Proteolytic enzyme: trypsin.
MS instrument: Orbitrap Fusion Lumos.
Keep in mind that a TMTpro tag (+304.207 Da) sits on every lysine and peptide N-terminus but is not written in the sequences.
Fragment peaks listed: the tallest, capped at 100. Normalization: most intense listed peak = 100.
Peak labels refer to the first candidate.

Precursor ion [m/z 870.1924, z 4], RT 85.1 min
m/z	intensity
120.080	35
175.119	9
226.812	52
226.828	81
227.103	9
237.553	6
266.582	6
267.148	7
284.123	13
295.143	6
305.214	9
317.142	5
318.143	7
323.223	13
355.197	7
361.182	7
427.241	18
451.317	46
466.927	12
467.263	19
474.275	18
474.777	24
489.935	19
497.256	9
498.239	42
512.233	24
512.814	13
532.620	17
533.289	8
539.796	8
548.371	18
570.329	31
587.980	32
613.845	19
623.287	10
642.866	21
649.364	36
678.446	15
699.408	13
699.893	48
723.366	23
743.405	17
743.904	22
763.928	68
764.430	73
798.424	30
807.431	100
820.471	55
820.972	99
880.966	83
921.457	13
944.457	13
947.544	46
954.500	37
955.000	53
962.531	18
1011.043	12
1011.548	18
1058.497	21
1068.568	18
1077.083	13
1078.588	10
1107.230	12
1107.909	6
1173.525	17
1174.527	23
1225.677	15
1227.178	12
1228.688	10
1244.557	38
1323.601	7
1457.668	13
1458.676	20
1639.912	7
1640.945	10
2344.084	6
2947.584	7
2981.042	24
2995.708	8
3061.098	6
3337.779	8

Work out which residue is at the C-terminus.
R, arginine.

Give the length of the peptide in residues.
26 residues in total.

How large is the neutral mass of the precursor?
First m/z − 1.00728, then × 4: 3476.740 Da.

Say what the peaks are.
175.119  y1 +R
361.182  y3 +GQ(deam)
498.239  y4 +H
944.457  y8
1058.497  y9 +N
1173.525  y10 +D
1244.557  y11 +A
1457.668  y13 +NV
512.814  b4²⁺
570.329  b5²⁺ +D
613.845  b6²⁺ +S
649.364  b7²⁺ +A
699.893  b8²⁺ +T
743.405  b9²⁺ +S
807.431  b10²⁺ +Q
880.966  b11²⁺ +F
954.500  b12²⁺ +F
1011.043  b13²⁺ +I
798.424  b10-H2O²⁺
317.142  internal TSQ
120.080  imm. F
305.214  tag ion
743.904  b9²⁺+i
955.000  b12²⁺+i
1011.548  b13²⁺+i
1174.527  y10+i
1458.676  y13+i

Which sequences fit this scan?
TADKDSATSQFFINVADNAFLDHGQ(deam)R
Confidence: 95%

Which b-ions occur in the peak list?
b4, b5, b6, b7, b8, b9, b10, b11, b12 and b13.

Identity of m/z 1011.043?
At m/z 1011.043 the ion is b13²⁺, which denotes the first 13 residues (TADKDSATSQFFI), charge 2+.